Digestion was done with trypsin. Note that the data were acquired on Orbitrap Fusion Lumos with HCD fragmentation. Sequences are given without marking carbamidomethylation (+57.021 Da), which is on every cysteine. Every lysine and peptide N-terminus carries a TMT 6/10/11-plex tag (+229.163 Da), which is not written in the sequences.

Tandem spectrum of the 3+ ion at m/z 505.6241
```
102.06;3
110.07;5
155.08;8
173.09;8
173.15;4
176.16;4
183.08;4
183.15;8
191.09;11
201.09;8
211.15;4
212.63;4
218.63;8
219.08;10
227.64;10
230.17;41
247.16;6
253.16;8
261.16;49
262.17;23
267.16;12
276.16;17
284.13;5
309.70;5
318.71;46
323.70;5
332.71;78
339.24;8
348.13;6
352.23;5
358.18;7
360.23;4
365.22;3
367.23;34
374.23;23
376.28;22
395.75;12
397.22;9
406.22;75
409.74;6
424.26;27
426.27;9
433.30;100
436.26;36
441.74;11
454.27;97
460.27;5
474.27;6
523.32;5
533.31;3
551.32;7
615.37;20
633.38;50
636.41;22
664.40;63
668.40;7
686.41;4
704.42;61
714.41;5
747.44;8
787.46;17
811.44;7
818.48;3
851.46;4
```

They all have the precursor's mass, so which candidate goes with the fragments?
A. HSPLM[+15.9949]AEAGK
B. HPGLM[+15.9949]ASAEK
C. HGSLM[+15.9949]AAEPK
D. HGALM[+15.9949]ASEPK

Candidate A.

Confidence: confident
Marked peaks:
- 433.30: y2+
- 454.27: b2+
- 332.71: b4++
- 406.22: b5++
- 664.40: b4+
- 704.42: y5+
- 633.38: y4+
- 230.17: cleaved tag
- 436.26: b2-H2O+
- 367.23: b1+
- 376.28: y1+
- 636.41: a4+
- 615.37: y4-H2O+
- 787.46: y6-CH4SO+
- 276.16: b3++
- 267.16: b3-H2O++
- 441.74: b6++
- 191.09: M[+15.9949]A-CO internal
- 219.08: M[+15.9949]A internal
- 227.64: b2++
- 426.27: a2+
- 397.22: b5-H2O++
- 173.09: AE-CO internal
- 183.15: PL-CO internal
- 218.63: b2-H2O++
- 201.09: AE internal
- 339.24: a1+
- 747.44: b5-CH4SO+
- 358.18: PLM[+15.9949] internal
- 811.44: b5+
- 551.32: b3+
- 348.13: M[+15.9949]AE internal
- 474.27: y7-NH3++
- 523.32: a3+
- 110.07: imm H
- 323.70: b4-H2O++
- 851.46: y6+
- 686.41: y5-H2O+
- 183.08: AE-H2O internal
- 211.15: PL internal
- 102.06: imm E
- 818.48: b6-CH4SO+
- 533.31: b3-H2O+